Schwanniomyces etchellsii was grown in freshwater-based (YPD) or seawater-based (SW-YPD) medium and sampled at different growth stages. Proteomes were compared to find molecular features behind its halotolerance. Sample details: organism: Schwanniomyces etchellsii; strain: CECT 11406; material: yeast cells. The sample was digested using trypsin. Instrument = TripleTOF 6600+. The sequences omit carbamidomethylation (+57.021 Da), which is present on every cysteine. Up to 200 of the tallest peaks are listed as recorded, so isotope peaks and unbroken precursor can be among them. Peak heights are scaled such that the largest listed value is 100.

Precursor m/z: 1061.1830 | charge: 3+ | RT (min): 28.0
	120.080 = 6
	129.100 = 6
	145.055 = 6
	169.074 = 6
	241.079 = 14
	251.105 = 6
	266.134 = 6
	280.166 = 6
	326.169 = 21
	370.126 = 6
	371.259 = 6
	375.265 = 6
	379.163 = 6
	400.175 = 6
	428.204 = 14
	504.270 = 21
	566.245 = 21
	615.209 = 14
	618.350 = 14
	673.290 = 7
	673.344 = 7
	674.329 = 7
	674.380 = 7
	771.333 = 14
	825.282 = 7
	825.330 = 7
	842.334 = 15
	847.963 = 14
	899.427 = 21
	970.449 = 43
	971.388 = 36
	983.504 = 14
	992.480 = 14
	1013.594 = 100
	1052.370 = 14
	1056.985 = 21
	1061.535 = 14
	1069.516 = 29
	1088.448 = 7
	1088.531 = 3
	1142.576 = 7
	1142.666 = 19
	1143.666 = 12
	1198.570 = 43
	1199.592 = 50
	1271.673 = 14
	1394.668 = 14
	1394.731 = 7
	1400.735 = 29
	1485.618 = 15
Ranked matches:
1. HYIEEVQAVEPVEEEEEEPSLVIEEVK [fairly high, 90%]
Mods: none | Observed mass: 3180.527 Da | Residues whose order the peaks leave open: H1-Q7, P11-V12, P19-I23, E24-K27
Peak identities: 326.17 int VEP, 504.27 y4, 899.43 b7, 970.45 b8, 992.48 y17(2+), 1013.59 y9, 1056.99 y18(2+), 1069.52 b9, 1198.57 b10, 1271.67 y11, 1394.67 b12, 1400.74 y12